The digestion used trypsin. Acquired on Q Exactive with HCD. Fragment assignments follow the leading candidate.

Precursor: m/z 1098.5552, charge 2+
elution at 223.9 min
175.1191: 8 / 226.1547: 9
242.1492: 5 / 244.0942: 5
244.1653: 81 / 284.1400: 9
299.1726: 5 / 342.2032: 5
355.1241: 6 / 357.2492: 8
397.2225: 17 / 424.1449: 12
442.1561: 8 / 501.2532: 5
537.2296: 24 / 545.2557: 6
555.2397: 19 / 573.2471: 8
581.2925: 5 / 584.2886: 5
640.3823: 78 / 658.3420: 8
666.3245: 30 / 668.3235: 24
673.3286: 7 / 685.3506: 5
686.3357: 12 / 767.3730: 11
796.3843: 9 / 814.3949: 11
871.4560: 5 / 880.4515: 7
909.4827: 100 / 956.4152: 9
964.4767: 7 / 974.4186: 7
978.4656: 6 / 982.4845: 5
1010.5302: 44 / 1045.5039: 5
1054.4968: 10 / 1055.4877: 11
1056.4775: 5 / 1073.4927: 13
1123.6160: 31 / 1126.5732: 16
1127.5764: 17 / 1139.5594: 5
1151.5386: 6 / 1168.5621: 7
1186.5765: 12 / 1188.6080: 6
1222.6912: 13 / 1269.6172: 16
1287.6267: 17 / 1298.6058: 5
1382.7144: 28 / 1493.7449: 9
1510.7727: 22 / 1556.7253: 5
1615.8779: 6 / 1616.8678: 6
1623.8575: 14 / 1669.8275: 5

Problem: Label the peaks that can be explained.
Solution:
244.1653,y2 +PK
357.2492,y3 +I
640.3823,y5 +PW
909.4827,y8 +PGD
1010.5302,y9 +T
1123.6160,y10 +L
1222.6912,y11 +V
1382.7144,y12 +C(+57.02)
1510.7727,y13 +Q
1623.8575,y14 +L
573.2471,b6
686.3357,b7 +L
814.3949,b8 +Q
974.4186,b9 +C(+57.02)
1073.4927,b10 +V
1186.5765,b11 +L
1287.6267,b12 +T
1556.7253,b15 +PGD
226.1547,y2-18
1493.7449,y13-17
355.1241,b4-18
442.1561,b5-18
555.2397,b6-18
668.3235,b7-18
796.3843,b8-18
956.4152,b9-18
1055.4877,b10-18
1168.5621,b11-18
1269.6172,b12-18
545.2557,a6
658.3420,a7
1045.5039,a10
242.1492,int LQ
244.0942,int GEG
284.1400,int PW
397.2225,int PWI
666.3245,int PGDPWI

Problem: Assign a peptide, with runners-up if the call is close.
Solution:
#1 EGEGSLLQC(+57.02)VLTPGDPWIPK: secure, 99%

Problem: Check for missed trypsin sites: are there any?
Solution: None.

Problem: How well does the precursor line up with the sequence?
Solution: Calculated m/z 1098.5539 implies an error of +1.2 ppm.

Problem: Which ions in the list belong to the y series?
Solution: y2, y3, y5, y8, y9, y10, y11, y12, y13 and y14.

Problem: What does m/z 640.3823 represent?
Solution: The identity of the m/z 640.3823 peak is y5: the last 5 residues (PWIPK), charge 1+.